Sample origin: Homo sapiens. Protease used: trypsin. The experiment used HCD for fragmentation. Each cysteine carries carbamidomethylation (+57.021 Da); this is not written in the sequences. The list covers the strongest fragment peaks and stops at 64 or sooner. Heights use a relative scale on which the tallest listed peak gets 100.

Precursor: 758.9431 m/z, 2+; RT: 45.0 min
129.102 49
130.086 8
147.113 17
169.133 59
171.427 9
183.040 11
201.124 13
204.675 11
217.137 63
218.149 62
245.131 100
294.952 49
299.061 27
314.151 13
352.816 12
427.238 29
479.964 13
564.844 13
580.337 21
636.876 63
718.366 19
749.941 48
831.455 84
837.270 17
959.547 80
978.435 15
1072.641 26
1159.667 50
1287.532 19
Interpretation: LMLSLKLENKEAK
ID confidence: 99%
Other contenders: none close
Modified residues: none | Molecular formula: C67H121N17O20S | Theoretical neutral mass: 1515.8695 Da | Mass error: +1.4 ppm | Matched intensity: 73% | Bonds covered: 8 of 12 | Protein: T-cell surface glycoprotein CD4 (CD4, P01730) | Residues: 338-350 | Species: Homo sapiens | Observed mass: 1515.872 Da | Order not fixed by the main ion series: L1-M2, E8-E11
Assigned peaks:
* 129.102 = y1-H2O
* 130.086 = y1-NH3
* 147.113 = y1
* 201.124 = y2-NH3
* 217.137 = a2
* 218.149 = y2
* 245.131 = b2
* 427.238 = b4-H2O
* 580.337 = y10 2+
* 636.876 = y11 2+
* 718.366 = y6
* 749.941 = precursor-H2O 2+
* 831.455 = y7
* 959.547 = y8
* 1072.641 = y9
* 1159.667 = y10